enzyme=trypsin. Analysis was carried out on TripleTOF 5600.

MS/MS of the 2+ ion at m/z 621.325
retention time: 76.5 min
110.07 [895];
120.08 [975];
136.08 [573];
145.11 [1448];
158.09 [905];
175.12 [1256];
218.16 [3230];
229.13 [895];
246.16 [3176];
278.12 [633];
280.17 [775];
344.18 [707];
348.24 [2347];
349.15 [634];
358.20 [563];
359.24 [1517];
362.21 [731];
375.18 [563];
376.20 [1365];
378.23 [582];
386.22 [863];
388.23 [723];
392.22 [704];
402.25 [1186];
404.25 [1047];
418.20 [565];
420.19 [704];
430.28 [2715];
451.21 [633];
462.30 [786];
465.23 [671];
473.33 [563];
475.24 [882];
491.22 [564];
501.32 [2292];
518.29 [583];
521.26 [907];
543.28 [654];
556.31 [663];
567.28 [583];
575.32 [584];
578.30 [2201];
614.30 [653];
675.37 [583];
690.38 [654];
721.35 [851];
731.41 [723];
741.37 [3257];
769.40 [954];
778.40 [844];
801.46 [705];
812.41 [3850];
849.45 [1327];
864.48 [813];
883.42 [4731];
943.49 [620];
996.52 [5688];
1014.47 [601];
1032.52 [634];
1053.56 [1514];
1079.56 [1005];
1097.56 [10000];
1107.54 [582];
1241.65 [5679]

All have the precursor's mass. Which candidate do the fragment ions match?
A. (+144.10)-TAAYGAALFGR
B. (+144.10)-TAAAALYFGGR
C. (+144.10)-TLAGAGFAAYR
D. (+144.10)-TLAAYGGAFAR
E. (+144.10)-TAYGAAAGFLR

D
Count the b and y ions that match: 4 for A, 4 for B, 6 for C, 10 for D and 3 for E.

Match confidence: probable, 90%
Peaks accounted for:
- y1, 175.12
- y6, 578.30
- y7, 741.37
- y8, 812.41
- b1, 246.16
- b2, 359.24
- b3, 430.28
- b4, 501.32
- b8, 849.45
- b9, 996.52
- y1-17, 158.09
- y2-17, 229.13
- y3-17, 376.20
- a1, 218.16
- internal-AYGG, 349.15
- immonium Y, 136.08